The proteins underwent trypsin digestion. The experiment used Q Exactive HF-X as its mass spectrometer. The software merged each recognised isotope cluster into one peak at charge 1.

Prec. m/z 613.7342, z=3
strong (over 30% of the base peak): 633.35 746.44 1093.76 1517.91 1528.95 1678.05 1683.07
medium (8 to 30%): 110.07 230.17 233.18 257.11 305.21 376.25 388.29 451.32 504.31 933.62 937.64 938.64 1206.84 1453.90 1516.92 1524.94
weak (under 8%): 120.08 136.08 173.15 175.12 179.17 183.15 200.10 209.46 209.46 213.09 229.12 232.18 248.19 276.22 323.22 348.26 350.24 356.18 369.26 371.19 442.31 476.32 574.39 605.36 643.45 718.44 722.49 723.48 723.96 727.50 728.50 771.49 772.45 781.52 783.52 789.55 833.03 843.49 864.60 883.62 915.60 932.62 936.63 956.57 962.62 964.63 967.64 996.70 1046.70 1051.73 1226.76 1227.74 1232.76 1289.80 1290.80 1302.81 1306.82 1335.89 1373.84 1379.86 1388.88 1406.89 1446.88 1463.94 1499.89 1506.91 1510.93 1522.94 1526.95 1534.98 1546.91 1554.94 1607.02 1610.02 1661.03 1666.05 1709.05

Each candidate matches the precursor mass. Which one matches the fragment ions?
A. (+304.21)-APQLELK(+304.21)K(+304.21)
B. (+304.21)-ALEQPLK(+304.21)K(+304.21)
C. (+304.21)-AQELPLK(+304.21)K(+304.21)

It's C: (+304.21)-AQELPLK(+304.21)K(+304.21). b and y ions matched to peaks: 9 for A, 11 for B and 15 for C.

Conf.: firm, 99%
Fragment matches: 451.32 y1, 883.62 y2, 442.31 y2^2, 996.70 y3, 1093.76 y4, 1206.84 y5, 1335.89 y6, 1463.94 y7, 376.25 b1, 504.31 b2, 633.35 b3, 746.44 b4, 843.49 b5, 956.57 b6, 1388.88 b7, 723.96 y7-NH3^2, 348.26 a1, 476.32 a2, 605.36 a3, 718.44 a4, 371.19 internal QEL, 643.45 internal PLK(+304.21), 305.21 tag ion